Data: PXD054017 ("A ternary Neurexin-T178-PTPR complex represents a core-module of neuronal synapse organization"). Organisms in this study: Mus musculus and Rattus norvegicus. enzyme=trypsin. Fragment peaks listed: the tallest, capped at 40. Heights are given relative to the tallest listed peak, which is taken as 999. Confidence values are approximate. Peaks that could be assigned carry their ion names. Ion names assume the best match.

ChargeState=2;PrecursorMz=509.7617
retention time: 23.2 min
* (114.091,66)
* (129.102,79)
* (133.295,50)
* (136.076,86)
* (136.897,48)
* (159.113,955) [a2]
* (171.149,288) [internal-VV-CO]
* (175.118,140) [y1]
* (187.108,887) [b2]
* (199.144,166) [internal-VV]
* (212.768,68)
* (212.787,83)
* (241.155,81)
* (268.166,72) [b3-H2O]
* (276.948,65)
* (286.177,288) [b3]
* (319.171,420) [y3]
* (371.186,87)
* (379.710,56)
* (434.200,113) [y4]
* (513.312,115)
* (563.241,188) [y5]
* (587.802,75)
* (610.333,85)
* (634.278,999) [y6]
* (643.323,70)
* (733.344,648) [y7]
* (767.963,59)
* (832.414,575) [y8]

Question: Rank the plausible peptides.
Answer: SVVVAEDGSR (0.99)

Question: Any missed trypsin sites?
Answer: None were missed.

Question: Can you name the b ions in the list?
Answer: b2 and b3.

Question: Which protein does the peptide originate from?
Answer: Gamma-aminobutyric acid receptor subunit alpha-1 (Gabra1, P62812, Mus musculus), residues 204 to 213; it is shared, with other genes numbering 2.

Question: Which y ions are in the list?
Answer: y1, y3, y4, y5, y6, y7 and y8.